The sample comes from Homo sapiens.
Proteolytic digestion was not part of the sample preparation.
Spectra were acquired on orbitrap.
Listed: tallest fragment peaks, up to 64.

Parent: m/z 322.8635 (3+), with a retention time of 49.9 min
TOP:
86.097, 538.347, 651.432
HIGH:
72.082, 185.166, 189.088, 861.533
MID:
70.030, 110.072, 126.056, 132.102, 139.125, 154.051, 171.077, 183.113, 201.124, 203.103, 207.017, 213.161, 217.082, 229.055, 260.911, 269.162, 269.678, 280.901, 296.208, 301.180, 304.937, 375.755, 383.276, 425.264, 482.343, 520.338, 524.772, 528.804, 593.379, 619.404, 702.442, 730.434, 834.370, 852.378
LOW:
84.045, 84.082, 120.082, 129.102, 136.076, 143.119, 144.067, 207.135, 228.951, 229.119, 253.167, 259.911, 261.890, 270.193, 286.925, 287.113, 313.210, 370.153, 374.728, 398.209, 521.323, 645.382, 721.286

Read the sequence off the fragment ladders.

The precursor appears at m/z 322.8635 with charge 3+; its neutral mass is 965.569 Da.

y series, read from the C-terminus, beginning at water plus a proton (19.018):
y1 132.102: +113.084 = L/I
y2 269.162: +137.060 = H
y3 425.264: +156.102 = R
y4 538.347: +113.083 = L/I
y5 651.432: +113.085 = L/I
Remainder from the last y ion to MH+: 315.14 = a gap (residues unknown)

That gives {315.14}LLRHL; these steps do not settle the rest. L is written for L/I.

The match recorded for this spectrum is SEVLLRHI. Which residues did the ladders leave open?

315.14: SEV, 315.143 by calculation
The whole peptide comes to 965.566 Da, against 965.569 measured.

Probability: 0.99
Fragment matches:
imm. L/I 86.097
y5 651.432
y4 538.347
imm. V 72.082
a2 189.088
y7-18 861.533
int. VL-28 185.166
y3 425.264
int. EV-28 201.124
b2 217.082
y6^2+ 375.755
imm. H 110.072
y1 132.102
y2 269.162
int. VL 213.161
int. LLR 383.276
y4^2+ 269.678
y4-18 520.338
int. VLLR 482.343
imm. E-18 84.045
int. EV 229.119
y4-17 521.323
int. LR 270.193